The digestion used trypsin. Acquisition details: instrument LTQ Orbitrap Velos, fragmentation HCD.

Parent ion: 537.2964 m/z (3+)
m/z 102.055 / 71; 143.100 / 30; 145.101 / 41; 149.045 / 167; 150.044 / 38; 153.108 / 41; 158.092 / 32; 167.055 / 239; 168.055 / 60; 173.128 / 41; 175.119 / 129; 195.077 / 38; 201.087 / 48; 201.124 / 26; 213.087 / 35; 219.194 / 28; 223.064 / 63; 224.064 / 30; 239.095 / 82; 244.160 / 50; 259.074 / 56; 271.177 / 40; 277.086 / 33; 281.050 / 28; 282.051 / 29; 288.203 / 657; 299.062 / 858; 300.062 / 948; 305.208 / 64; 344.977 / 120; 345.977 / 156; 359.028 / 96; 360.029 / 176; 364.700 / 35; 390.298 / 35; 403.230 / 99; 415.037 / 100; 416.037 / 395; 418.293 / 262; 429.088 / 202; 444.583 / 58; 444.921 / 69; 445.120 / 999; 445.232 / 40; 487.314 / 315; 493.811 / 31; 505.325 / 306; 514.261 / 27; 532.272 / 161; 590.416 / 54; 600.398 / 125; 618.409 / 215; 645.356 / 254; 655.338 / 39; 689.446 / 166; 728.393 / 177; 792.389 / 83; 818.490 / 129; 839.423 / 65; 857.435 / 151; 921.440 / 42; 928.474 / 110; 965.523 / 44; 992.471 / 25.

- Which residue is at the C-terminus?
  Arginine, R.

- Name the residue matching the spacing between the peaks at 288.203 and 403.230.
  The interval measures 115.027 and matches aspartate (D), residue mass 115.027.

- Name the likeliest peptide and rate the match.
  1) (itraq8)-ISLAEM(ox)LEDLR - 99%

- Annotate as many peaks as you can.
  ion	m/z
y1	175.12
y2	288.20
y3	403.23
y4	532.27
y5	645.36
y6	792.39
y7	921.44
y8	992.47
b1	418.29
b2	505.33
b3	618.41
b4	689.45
b5	818.49
b6	965.52
y1-NH3	158.09
y2-NH3	271.18
y4-H2O	514.26
y6-CH4SO	728.39
y7-CH4SO	857.44
y8-CH4SO	928.47
b2-H2O	487.31
b3-H2O	600.40
a1	390.30
a3	590.42
E immonium	102.06
whole tag	305.21

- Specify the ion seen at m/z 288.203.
  m/z 288.203 is labelled y2, which refers to the last 2 residues (LR), charge 1+.

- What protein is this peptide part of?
  60S ribosomal export protein NMD3 (Nmd3, F6PUQ7, Rattus norvegicus), residues 520 to 530.